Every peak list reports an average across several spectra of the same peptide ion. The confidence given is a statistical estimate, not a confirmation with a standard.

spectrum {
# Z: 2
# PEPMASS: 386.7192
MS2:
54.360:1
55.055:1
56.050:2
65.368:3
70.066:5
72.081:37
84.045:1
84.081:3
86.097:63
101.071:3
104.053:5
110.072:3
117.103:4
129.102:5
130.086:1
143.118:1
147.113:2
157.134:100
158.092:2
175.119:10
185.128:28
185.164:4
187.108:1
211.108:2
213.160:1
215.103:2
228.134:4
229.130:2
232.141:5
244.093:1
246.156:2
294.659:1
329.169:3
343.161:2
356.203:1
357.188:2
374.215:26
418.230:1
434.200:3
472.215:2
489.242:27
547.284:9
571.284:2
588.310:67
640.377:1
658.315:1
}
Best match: AIVDQAR (secure, 99%)
Explained intensity: 85%; Cleavages seen: 5 of 6; Protein's organism: Escherichia coli; Residues the ladder does not order: A1-I2
Peak labels:
imm(V) 72.081
imm(Q-17) 84.045
imm(L/I) 86.097
imm(Q) 101.071
a2 157.134
y1-17 158.092
y1 175.119
b2 185.128
int(IV-28) 185.164
int(VD-28) 187.108
int(IV) 213.160
int(VD) 215.103
y2-17 229.130
int(DQ) 244.093
y2 246.156
y5^2 294.659
int(VDQ) 343.161
y3-18 356.203
y3-17 357.188
y3 374.215
y4-17 472.215
y4 489.242
y5-17 571.284
y5 588.310

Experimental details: Origin (species): Escherichia coli. Fragmentation method: HCD.